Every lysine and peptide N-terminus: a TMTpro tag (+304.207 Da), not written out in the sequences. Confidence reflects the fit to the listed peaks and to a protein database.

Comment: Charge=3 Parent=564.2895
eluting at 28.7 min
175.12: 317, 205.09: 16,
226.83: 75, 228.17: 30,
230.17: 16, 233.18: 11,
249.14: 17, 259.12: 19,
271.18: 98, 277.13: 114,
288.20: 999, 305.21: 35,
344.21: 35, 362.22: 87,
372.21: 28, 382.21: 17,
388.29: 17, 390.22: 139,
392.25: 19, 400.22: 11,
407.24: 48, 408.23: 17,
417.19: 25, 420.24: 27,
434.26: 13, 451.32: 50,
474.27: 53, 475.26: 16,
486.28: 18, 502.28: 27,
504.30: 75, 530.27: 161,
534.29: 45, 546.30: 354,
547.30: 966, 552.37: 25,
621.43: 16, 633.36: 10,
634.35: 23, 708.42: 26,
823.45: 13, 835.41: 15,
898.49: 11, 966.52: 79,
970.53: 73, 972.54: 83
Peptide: SNQQDDM[Oxidation]TK
P(correct): 90%
PTMs: oxidation on M7; Mass error: -1.3 ppm; Backbone bonds with an ion: 4 of 8; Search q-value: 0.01; Observed mass: 1689.847 Da; Residues the ladder does not order: N2-Q3, Q4-M7
Matched peaks:
| m/z | ion |
|---|---|
| 451.32 | y1 |
| 552.37 | y2 |
| 392.25 | b1 |
| 634.35 | b3 |
| 305.21 | tag ion |

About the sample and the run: The peptides result from digestion with trypsin. These spectra were measured on Orbitrap Fusion Lumos.